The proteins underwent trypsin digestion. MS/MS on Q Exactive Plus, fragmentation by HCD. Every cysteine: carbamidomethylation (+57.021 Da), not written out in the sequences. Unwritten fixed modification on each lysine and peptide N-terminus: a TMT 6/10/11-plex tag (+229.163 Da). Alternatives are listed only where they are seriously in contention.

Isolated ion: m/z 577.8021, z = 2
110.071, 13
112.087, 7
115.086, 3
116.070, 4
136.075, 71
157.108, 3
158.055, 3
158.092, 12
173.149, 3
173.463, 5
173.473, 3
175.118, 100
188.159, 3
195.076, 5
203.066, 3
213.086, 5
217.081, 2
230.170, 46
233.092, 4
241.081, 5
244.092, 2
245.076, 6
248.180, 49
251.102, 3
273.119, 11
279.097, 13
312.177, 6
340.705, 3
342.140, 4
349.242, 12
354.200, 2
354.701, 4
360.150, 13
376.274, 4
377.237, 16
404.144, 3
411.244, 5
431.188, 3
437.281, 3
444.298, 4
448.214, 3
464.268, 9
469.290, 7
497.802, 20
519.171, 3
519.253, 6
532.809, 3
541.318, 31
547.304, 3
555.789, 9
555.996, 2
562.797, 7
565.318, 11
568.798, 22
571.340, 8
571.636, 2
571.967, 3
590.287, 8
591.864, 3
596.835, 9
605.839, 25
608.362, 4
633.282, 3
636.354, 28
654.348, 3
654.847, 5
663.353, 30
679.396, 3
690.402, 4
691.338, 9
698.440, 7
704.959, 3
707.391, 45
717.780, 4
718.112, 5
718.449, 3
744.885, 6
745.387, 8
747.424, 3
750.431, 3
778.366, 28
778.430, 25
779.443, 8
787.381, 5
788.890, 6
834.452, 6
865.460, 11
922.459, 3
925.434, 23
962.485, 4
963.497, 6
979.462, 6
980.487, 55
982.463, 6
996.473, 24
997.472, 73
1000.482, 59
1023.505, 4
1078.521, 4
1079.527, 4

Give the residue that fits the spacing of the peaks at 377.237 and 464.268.
Gap: 87.031 | Match: serine (S) | Residue mass: 87.032

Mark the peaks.
immonium R-NH3 at 112.087, y1-H2O+ at 157.108, y1-NH3+ at 158.092, y1+ at 175.118, cleaved tag at 230.170, y2-NH3+ at 273.119, a1+ at 349.242, y3-NH3+ at 360.150, b1+ at 377.237, y4-NH3+ at 431.188, y4+ at 448.214, b2+ at 464.268, y5+ at 519.253, b3-H2O+ at 547.304, b3+ at 565.318, prec-H2O++ at 568.798, y6+ at 590.287, a4+ at 608.362, b4+ at 636.354, a5+ at 679.396, y7+ at 691.338, b5+ at 707.391, a6+ at 750.431, y8+ at 778.366, b6+ at 778.430, b7+ at 865.460, b8-H2O+ at 962.485, b8+ at 980.487

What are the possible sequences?
FSTAAASDR
Estimated confidence: secure, 99%

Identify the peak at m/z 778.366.
m/z 778.366, ion y8+, the last 8 residues (STAAASDR), charge 1+.